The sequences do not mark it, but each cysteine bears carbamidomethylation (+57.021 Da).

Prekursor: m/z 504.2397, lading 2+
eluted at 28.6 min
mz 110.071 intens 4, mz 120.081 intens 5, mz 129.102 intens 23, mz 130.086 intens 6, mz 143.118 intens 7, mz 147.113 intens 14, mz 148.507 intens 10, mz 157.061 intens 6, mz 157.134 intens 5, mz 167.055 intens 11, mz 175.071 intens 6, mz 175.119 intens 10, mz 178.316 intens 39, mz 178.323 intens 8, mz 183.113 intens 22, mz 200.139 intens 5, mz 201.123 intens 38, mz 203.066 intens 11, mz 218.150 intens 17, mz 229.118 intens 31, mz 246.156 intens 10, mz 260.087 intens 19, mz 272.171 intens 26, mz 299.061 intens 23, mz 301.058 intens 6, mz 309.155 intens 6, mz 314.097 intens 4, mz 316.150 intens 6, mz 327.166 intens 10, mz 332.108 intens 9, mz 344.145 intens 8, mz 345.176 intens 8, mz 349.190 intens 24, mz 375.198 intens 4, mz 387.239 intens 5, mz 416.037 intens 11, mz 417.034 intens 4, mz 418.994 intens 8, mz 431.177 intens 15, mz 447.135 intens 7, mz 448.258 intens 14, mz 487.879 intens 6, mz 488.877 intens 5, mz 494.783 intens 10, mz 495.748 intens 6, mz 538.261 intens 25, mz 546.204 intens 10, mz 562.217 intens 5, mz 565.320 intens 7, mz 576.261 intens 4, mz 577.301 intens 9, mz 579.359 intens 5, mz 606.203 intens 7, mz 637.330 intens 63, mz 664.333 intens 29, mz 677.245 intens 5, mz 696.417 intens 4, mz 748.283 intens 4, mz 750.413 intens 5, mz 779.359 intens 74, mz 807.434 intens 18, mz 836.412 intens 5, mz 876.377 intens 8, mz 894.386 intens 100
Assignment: LDDSEVMAK, probability 0.99
Modified residues: none | Monoisotopic mass: 1006.4641 Da | Matched intensity: 50% | Backbone bonds with an ion: 8 of 8 | Neutral mass: 1006.465 Da
Assigned peaks:
129.102: y1-H2O
130.086: y1-NH3
147.113: y1
175.071: DS-CO internal
200.139: y2-H2O
201.123: a2
203.066: DS internal
218.150: y2
229.118: b2
314.097: DSE-H2O internal
316.150: a3
332.108: DSE internal
344.145: b3
349.190: y3
431.177: b4
447.135: DDSE internal
448.258: y4
577.301: y5
664.333: y6
779.359: y7
876.377: y8-H2O
894.386: y8

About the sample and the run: Experimental condition: organism: Homo sapiens; method: Orbitrap Fusion Lumos, trypsin digest, EThcD. The protein sample was treated with trypsin for digestion. Fragmentation was carried out by HCD.